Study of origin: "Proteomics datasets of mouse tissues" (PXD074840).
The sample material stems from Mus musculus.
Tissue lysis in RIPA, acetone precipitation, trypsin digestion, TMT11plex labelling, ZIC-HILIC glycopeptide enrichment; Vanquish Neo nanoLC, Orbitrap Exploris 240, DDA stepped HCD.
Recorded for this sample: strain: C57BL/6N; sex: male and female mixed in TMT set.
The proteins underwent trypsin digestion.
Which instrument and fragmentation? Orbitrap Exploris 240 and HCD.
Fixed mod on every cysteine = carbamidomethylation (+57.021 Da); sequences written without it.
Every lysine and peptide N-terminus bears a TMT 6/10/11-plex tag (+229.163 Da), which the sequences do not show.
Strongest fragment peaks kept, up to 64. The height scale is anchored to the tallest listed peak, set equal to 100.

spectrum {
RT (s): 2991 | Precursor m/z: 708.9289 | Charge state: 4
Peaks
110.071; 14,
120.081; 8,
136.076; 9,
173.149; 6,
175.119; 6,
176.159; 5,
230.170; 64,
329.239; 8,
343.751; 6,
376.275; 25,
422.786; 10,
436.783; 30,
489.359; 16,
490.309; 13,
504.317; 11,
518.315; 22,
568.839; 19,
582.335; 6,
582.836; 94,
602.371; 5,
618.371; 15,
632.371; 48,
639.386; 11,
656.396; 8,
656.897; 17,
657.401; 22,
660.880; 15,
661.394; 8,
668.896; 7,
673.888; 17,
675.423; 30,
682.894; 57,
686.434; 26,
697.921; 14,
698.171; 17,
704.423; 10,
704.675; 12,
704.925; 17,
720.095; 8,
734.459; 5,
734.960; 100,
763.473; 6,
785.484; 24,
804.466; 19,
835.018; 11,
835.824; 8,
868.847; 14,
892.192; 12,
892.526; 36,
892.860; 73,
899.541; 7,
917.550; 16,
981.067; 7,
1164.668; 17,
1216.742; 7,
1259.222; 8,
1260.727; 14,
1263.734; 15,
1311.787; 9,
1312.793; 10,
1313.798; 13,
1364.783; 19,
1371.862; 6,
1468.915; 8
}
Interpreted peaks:
* 376.275 = y1
* 489.359 = y2
* 675.423 = y4
* 804.466 = y5
* 917.550 = y6
* 1371.862 = y8
* 686.434 = y8(2+)
* 1468.915 = y9
* 734.960 = y9(2+)
* 490.309 = y9(3+)
* 785.484 = y10(2+)
* 835.018 = y11(2+)
* 899.541 = y12(2+)
* 981.067 = y13(2+)
* 329.239 = b1
* 343.751 = b2(2+)
* 436.783 = b4(2+)
* 518.315 = b5(2+)
* 1164.668 = b6
* 582.836 = b6(2+)
* 1263.734 = b7
* 632.371 = b7(2+)
* 1364.783 = b8
* 682.894 = b8(2+)
* 639.386 = b11(3+)
* 720.095 = b13(3+)
* 673.888 = b8-H2O(2+)
* 704.423 = p-H2O(4+)
* 704.675 = p-NH3(4+)
* 136.076 = imm Y
* 230.170 = intact tag
* 704.925 = p-NH3(4+) iso1
Best candidate: VKGEYEVTPPKLEGELK [99%]
Modified residues: only the fixed ones
Chemical formula: C119[13C]16H222N24[15N]4O36
Calculated monoisotopic mass: 2831.6820 Da
Error: +1.6 ppm
Intensity explained: 64%
Backbone bonds with an ion: 13 of 16
From protein: AHNAK nucleoprotein (Ahnak, E9Q616)
Position in protein: 712-728
Residues whose order the peaks leave open: G3-E4, P10-K11, G14-E15